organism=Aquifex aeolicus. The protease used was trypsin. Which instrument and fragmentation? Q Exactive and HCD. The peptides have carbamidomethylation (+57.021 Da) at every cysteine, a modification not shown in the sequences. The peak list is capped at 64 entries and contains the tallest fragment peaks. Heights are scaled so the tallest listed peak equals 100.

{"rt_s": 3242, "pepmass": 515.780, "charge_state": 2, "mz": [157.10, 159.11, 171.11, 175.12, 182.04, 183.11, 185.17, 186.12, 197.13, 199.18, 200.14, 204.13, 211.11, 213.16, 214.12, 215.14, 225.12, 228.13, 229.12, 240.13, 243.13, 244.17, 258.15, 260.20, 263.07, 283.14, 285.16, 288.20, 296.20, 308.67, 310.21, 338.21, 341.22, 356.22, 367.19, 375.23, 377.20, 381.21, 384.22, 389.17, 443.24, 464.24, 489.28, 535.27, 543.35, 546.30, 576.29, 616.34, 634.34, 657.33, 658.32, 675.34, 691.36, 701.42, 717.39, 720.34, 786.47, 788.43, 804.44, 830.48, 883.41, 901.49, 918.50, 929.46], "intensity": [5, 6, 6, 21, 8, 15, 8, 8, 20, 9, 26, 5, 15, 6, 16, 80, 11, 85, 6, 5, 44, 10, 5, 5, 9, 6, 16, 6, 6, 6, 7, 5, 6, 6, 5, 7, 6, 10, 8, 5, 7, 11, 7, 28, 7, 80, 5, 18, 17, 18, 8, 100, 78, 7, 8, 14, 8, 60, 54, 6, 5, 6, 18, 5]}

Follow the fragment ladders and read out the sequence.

The precursor at m/z 515.780, charge 2+, has a neutral mass of 1029.545 Da.

y-ion ladder, read starting at the C-terminus, from H2O plus a proton (19.018):
y1 175.12: +156.10 = R
y2 288.20: +113.08 = L/I
y3 375.23: +87.03 = S
y4 489.28: +114.05 = N
y5 546.30: +57.02 = G
y6 675.34: +129.04 = E
y7 788.43: +113.09 = L/I
The gap from the last y ion to the whole peptide (MH+) is 242.12, which corresponds to a gap that could be E + L/I, or K + N

Start at 1.007 (a proton) and follow the b series from the N-terminus:
b2 243.13: +242.12 = a gap that could be E + L/I, or K + N
b3 356.22: +113.09 = L/I

These singly charged ions give only part of the sequence: <gap 242.12>LEGNSLR. Read L as L or I.

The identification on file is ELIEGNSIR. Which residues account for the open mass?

- EL: calculated 242.127, observed 242.12
The peptide's calculated mass is 1029.545 Da.

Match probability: 0.99
Ions assigned: y1 at 175.12, a2 at 215.14, b2-18 at 225.12, b2 at 243.13, y2 at 288.20, b3-18 at 338.21, b3 at 356.22, y3 at 375.23, y4 at 489.28, y5 at 546.30, y6-18 at 657.33, y6-17 at 658.32, y6 at 675.34, y7 at 788.43